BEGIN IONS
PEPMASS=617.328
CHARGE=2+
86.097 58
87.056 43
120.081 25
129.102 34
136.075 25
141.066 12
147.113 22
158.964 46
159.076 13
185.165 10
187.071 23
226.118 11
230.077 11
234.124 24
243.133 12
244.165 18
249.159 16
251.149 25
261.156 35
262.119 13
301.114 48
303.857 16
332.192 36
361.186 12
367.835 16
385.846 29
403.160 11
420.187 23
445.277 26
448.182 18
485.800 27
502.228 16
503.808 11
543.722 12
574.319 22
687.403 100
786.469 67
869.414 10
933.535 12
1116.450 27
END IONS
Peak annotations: imm(L/I) at 86.097, imm(N) at 87.056, imm(F) at 120.081, y1-H2O+ at 129.102, y1+ at 147.113, a2+ at 159.076, b2+ at 187.071, DN internal at 230.077, NF-CO internal at 234.124, LE internal at 243.133, y2+ at 261.156, NF internal at 262.119, b3+ at 301.114, y3+ at 332.192, NFV internal at 361.186, a4+ at 420.187, y4+ at 445.277, b4+ at 448.182, y5+ at 574.319, y6+ at 687.403, y7+ at 786.469, y8+ at 933.535
Shortlist:
* ADNFVLEIANK - 99%
Monoisotopic mass: 1232.6401 Da
Matched intensity: 67%
Protein: Uncharacterized protein (NVIE_027040, A0A060HVB6)
Organism: Nitrososphaera viennensis
Observed mass: 1232.641 Da
Order taken from the database: A1-D2

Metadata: Species of origin: Nitrososphaera viennensis EN76. The study characterises the membrane protein complexes of the ammonia-oxidizing archaeon Nitrososphaera viennensis to determine the subunit composition of the ammonia monooxygenase (AMO) complex. Membrane proteins from bioreactor-grown cells were separated by blue native PAGE, and gel bands were analysed by proteomics. The main AMO band was further resolved by SDS-Tricine-PAGE, and an AmoC band was digested with trypsin, chymotrypsin or GluC to distinguish AmoC homologs. Membrane fractions were isolated by ultracentrifugation, solubilised with DDM and separated by 3-12% BN-PAGE or 15% SDS-Tricine-PAGE. Gel bands were reduced, alkylated and digested with trypsin, chymotrypsin or GluC, then desalted on C18 StageTips. Analysis by nanoLC-MS/MS on a Q Exactive HF-X with HCD. The sample: strain: EN76; material: membrane fraction; medium: freshwater medium with ammonium chloride and pyruvate; setting: continuous bioreactor culture; extract: n-dodecyl-beta-D-maltoside solubilised membrane proteins, gel bands. For digestion, trypsin was used. These are deconvoluted peaks, so an ion of higher charge, the precursor included, can appear at its 1+ m/z.